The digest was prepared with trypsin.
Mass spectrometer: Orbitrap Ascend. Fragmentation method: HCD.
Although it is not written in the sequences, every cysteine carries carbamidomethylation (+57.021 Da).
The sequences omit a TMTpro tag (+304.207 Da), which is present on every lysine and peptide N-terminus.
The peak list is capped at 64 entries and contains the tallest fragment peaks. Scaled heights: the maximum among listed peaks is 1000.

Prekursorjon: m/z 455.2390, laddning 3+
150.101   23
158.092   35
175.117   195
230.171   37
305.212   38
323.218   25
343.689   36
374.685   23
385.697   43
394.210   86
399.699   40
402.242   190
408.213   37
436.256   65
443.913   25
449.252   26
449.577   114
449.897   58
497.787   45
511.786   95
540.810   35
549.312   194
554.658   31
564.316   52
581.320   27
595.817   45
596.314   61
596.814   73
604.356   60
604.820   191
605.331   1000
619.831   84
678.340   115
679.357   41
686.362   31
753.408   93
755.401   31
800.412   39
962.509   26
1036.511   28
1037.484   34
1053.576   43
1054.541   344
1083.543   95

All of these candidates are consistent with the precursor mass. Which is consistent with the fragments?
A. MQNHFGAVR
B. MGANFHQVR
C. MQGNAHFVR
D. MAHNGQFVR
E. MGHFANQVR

A = MQNHFGAVR. The matched b and y ions number 9 for A, 7 for B, 4 for C, 4 for D and 3 for E.

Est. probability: 99%
Annotated peaks:
| m/z | ion |
|---|---|
| 158.092 | y1-NH3 |
| 175.117 | y1 |
| 305.212 | cleaved tag |
| 343.689 | y6++ |
| 399.699 | b4-NH3++ |
| 402.242 | y4 |
| 408.213 | b4++ |
| 436.256 | b1 |
| 449.577 | prec-NH3+++ |
| 549.312 | y5 |
| 564.316 | b2 |
| 686.362 | y6 |
| 800.412 | y7 |